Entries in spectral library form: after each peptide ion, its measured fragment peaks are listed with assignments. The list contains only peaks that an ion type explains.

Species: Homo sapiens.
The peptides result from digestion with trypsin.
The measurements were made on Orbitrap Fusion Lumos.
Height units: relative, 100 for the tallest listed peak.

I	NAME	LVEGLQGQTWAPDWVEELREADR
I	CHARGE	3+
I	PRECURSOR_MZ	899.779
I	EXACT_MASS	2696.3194
'175.1187' '35' [y(1)]
'185.1646' '53' [a(2)]
'186.0874' '4' [QG internal]
'187.0711' '4' [EG internal]
'213.1597' '29' [b(2)]
'229.1192' '3' [VE internal]
'242.1502' '4' [LQ internal]
'282.1461' '5' [EGL-H2O internal]
'286.1401' '7' [VEG internal]
'299.1720' '8' [GLQ internal]
'300.1560' '12' [EGL internal]
'314.1437' '4' [QGQ internal]
'342.2027' '6' [b(3)]
'361.1828' '7' [y(3)]
'371.2288' '5' [a(4)]
'399.2245' '20' [b(4)]
'428.2143' '6' [EGLQ internal]
'484.3132' '12' [a(5)]
'512.3101' '8' [b(5)]
'640.3624' '5' [b(6)]
'651.8263' '41' [y(10)²⁺]
'757.8651' '43' [y(12)²⁺]
'793.3834' '36' [y(13)²⁺]
'886.4229' '45' [y(14)²⁺]
'936.9461' '52' [y(15)²⁺]
'992.4651' '13' [y(16)-NH3²⁺]
'1000.4665' '4' [y(8)-NH3]
'1000.9733' '12' [y(16)²⁺]
'1001.4774' '20' [y(16)²⁺ isotope]
'1020.4793' '5' [y(17)-H2O²⁺]
'1020.9770' '11' [y(17)-NH3²⁺]
'1029.4863' '100' [y(17)²⁺]
'1084.5103' '11' [y(18)-H2O²⁺]
'1085.0037' '43' [y(18)-NH3²⁺]
'1093.5162' '40' [y(18)²⁺]
'1099.5303' '4' [y(9)-NH3]
'1150.0580' '10' [y(19)²⁺]
'1178.5671' '31' [y(20)²⁺]
'1234.0811' '8' [y(21)-H2O²⁺]
'1243.0879' '29' [y(21)²⁺]
'1284.6404' '4' [y(10)-H2O]
'1285.6238' '4' [y(10)-NH3]
'1302.6371' '12' [y(10)]
'1497.6959' '13' [y(12)-NH3]
'1514.7183' '4' [y(12)]
'1515.7162' '4' [y(12) isotope]
Est. probability: 99%